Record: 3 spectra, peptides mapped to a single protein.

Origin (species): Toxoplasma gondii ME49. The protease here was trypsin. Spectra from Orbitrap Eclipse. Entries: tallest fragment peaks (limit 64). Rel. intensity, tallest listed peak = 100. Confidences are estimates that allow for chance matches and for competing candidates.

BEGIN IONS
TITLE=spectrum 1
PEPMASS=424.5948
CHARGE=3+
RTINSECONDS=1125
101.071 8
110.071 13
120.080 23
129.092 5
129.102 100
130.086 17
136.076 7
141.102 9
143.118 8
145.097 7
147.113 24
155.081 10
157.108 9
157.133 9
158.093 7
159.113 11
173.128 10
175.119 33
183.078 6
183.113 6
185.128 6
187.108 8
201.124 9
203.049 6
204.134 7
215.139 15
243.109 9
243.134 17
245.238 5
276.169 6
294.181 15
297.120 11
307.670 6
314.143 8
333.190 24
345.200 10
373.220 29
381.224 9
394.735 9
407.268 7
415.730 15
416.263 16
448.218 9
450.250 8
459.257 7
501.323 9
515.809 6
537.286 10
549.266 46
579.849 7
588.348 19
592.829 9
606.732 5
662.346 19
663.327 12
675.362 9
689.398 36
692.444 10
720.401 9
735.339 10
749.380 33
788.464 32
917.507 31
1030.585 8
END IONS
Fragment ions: {"y1 +R": 175.119, "y2 +T": 276.169, "y3 +P": 373.220, "y4 +K": 501.323, "y5 +S": 588.348, "y6 +T": 689.398, "y6++": 345.200, "y7 +V": 788.464, "y7++": 394.735, "y8 +E": 917.507, "y8++": 459.257, "y9 +I": 1030.585, "y10++ +K": 579.849, "y1-H2O": 157.108, "y1-NH3": 158.093, "y8-H2O++": 450.250}
ID: IKIEVTSKPTR (0.99)

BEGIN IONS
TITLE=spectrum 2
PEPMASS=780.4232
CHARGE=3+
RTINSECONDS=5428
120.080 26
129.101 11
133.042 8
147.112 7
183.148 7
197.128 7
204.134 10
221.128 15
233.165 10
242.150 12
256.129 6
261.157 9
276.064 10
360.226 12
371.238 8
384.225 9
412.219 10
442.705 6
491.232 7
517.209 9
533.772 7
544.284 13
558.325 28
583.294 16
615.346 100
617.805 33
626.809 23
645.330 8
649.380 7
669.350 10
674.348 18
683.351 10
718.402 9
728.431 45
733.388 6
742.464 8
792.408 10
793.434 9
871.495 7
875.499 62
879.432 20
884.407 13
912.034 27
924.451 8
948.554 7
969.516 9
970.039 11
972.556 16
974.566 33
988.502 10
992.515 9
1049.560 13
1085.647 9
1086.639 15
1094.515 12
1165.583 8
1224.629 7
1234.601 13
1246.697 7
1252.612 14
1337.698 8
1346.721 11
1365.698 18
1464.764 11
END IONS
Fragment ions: {"y1 +K": 147.112, "y2 +G": 204.134, "y4 +GV": 360.226, "y6 +PT": 558.325, "y7 +G": 615.346, "y8 +L": 728.431, "y9 +F": 875.499, "y10 +V": 974.566, "y18++": 912.034, "y20++ +C(+57.02)D": 1049.560, "b3 +AGL": 242.150, "b5 +C(+57.02)D": 517.209, "b8 +PNR": 884.407, "b8++": 442.705, "b9++ +P": 491.232, "b11 +IA": 1165.583, "b11++": 583.294, "b12 +S": 1252.612, "b12++": 626.809, "b13 +L": 1365.698, "b13++": 683.351, "b14 +V": 1464.764, "y1-H2O": 129.101, "b12-H2O": 1234.601, "b12-H2O++": 617.805, "b13-H2O++": 674.348, "a13": 1337.698, "int. GPT": 256.129, "int. C(+57.02)D": 276.064, "int. PTGVG": 412.219, "int. PNRPIA": 649.380, "immonium F": 120.080, "immonium C(cam)": 133.042}
ID: AGLC(+57.02)DPNRPIASLVFLGPTGVGK (0.99)
Probable second peptide in the scan: AESLVC(+57.02)DGPGDFTISFTPAGGSR, 3+, precursor 781.03. Ions: y6 544.284, y7 645.330, y9 879.432, y10 992.515

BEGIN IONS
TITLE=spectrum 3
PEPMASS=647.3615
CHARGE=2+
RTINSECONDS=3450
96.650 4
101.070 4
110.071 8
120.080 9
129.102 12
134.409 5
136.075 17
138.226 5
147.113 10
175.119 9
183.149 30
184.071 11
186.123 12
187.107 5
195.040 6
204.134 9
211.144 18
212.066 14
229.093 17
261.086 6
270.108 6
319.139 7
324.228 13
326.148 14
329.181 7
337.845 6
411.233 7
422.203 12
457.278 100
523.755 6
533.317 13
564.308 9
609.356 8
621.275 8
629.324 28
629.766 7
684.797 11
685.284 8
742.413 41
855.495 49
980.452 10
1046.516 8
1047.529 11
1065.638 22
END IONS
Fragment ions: {"y1 +K": 147.113, "y2 +G": 204.134, "y5 +PGV": 457.278, "y7 +GD": 629.324, "y8 +L": 742.413, "y9 +I": 855.495, "y11 +PI": 1065.638, "y11++": 533.317, "b2 +NN": 229.093, "b3 +P": 326.148, "y1-H2O": 129.102, "y2-H2O": 186.123, "y2-NH3": 187.107, "b2-NH3": 212.066, "b4-NH3": 422.203, "int. PI-CO": 183.149, "int. PI": 211.144, "int. GDP": 270.108, "int. PII": 324.228}
ID: NNPIILGDPGVGK (0.99)

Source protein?
Chaperone clpB protein, putative (TGME49_268650, S8F0V8).

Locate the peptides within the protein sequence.
NNPIILGDPGVGK (308-320), IKIEVTSKPTR (510-520), AGLCDPNRPIASLVFLGPTGVGK (706-728).

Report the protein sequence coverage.
They account for 47 of the protein's 1020 residues (5%).